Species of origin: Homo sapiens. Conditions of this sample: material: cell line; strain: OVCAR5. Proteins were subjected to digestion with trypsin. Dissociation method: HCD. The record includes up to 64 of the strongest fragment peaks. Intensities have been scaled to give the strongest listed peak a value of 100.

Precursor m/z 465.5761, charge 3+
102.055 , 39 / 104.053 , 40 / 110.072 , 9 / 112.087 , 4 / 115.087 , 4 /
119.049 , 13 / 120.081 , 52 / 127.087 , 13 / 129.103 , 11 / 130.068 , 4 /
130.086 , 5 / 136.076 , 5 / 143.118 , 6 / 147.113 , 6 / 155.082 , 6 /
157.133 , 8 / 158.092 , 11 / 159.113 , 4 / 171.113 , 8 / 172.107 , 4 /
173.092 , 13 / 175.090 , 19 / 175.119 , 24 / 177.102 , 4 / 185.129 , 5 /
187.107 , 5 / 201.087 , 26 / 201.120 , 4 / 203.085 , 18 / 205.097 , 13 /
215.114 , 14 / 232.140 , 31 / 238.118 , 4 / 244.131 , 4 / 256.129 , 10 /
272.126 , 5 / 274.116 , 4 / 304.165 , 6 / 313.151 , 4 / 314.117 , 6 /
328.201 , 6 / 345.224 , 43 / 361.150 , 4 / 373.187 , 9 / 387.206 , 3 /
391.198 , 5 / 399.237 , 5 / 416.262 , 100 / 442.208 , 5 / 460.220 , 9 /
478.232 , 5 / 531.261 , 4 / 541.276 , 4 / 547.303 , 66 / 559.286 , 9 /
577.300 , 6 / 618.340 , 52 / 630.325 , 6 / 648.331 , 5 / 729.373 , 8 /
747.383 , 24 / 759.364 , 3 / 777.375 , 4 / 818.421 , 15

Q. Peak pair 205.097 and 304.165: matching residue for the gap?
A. A difference of 99.068 is observed; it matches valine (V), residue mass 99.068.

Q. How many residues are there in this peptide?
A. 14 amino acid residues.

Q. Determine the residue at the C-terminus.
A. The residue is arginine (R).

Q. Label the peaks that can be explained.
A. y1+ 175.119, y2+ 232.140, y3+ 345.224, y4+ 416.262, y5+ 547.303, y6+ 618.340, y7+ 747.383, y8+ 818.421, b2+ 205.097, b3+ 304.165, b4+ 391.198, b5+ 478.232, b6+ 577.300, b7+ 648.331, b8+ 777.375, y1-NH3+ 158.092, y2-NH3+ 215.114, y3-NH3+ 328.201, y4-NH3+ 399.237, y7-H2O+ 729.373, b4-H2O+ 373.187, b5-H2O+ 460.220, b6-H2O+ 559.286, b7-H2O+ 630.325, b8-H2O+ 759.364, a2+ 177.102, int VA-CO 143.118, int AL-CO 157.133, int VS-CO 159.113, int VA 171.113, int AE-CO 173.092, int AM-CO 175.090, int AL 185.129, int VS 187.107, int AE 201.087, int AM 203.085, int GVS 244.131, int AEA 272.126, int AMAL 387.206, imm(E) 102.055, imm(M) 104.053, imm(R-NH3) 112.087, imm(F) 120.081

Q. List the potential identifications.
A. FGVSSVAEAMALGR
How sure: secure
Close rivals: none found

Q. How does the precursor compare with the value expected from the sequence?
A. The theoretical m/z is 465.5747, which gives an error of +2.9 ppm.

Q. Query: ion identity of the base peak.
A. m/z 416.262 represents y4+, namely the last 4 residues (ALGR), charge 1+.

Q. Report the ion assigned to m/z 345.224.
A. m/z 345.224 is y3+: the last 3 residues (LGR), charge 1+.

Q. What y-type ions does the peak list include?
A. y1, y2, y3, y4, y5, y6, y7 and y8.